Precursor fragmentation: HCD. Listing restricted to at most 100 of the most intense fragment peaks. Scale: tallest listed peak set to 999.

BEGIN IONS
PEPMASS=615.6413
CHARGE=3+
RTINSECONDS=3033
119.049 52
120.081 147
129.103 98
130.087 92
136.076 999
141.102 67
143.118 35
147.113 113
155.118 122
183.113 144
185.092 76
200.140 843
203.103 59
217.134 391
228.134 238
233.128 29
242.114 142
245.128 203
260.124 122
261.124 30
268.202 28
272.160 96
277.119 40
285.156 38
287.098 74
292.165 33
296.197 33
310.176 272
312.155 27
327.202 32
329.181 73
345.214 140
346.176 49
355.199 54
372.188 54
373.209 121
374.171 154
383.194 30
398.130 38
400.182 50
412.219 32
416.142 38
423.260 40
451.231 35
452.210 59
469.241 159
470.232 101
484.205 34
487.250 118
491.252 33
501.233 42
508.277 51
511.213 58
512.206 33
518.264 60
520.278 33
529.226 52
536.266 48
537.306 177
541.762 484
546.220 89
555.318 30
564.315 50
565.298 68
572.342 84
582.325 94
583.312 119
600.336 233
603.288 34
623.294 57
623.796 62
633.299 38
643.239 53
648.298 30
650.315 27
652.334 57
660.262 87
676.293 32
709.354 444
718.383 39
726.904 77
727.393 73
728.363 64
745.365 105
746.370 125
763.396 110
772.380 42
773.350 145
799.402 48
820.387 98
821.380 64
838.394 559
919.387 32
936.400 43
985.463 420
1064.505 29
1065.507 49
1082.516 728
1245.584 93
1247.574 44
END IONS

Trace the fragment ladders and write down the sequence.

Precursor m/z = 615.6413, charge = 3+, neutral mass = 1843.902 Da.

y series, reading in from the C-terminus, initial value water plus a proton (19.018):
y1 147.113: +128.095 = K
y2 310.176: +163.063 = Y
y3 423.260: +113.084 = L/I
y4 537.306: +114.046 = N
y5 652.334: +115.028 = D
y6 709.354: +57.020 = G
y7 838.394: +129.040 = E
y8 985.463: +147.069 = F
y9 1082.516: +97.053 = P
y10 1245.584: +163.068 = Y
Remaining mass between the last y ion and MH+: 599.33 = a gap (residues unknown)

The b series is read from the N-terminus and starts from a proton (1.007):
b2 228.134: +227.127 = possibly A + R, or L/I + N, or Q + V
b3 329.181: +101.047 = T
b5 487.250: +158.069 = possibly A + S, or G + T
b6 600.336: +113.086 = L/I
b7 763.396: +163.060 = Y

So far the sequence reads <227.127>T<158.069>LYPFEGDNLYK, with masses in place of the unread parts. Read L as L or I.

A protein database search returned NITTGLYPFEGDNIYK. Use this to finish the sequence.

Gap 227.127 -> NI (227.127)
Gap 158.069 -> TG (158.069)
Peptide mass: 1843.899 Da (calculated).

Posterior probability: 0.99
Annotated peaks: immonium F (120.081) | y(1)-H2O (129.103) | y(1)-NH3 (130.087) | immonium Y (136.076) | y(1) (147.113) | int TT-H2O (185.092) | a(2) (200.140) | int TT (203.103) | int PF-CO (217.134) | b(2) (228.134) | int YP-CO (233.128) | int TTG-H2O (242.114) | int PF (245.128) | int TTG (260.124) | int YP (261.124) | int TGL (272.160) | int FE (277.119) | int GDN (287.098) | y(2)-H2O (292.165) | y(2) (310.176) | b(3)-NH3 (312.155) | b(3) (329.181) | y(6)-H2O 2+ (346.176) | int ITTG (373.209) | int PFE (374.171) | int GDNI (400.182) | b(4)-H2O (412.219) | int EGDN (416.142) | y(3) (423.260) | b(5)-H2O (469.241) | b(5) (487.250) | y(4)-NH3 (520.278) | y(4) (537.306) | y(9) 2+ (541.762) | int PFEGD (546.220) | a(6) (572.342) | b(6)-H2O (582.325) | b(6)-NH3 (583.312) | b(6) (600.336) | y(10) 2+ (623.294) | y(10) 2+ isotope (623.796) | y(5) (652.334) | int PFEGDN (660.262) | y(6) (709.354) | b(7)-NH3 (746.370) | b(7) (763.396) | y(7)-H2O (820.387) | y(7) (838.394) | y(8) (985.463) | y(9)-H2O (1064.505) | y(9) (1082.516) | y(10) (1245.584)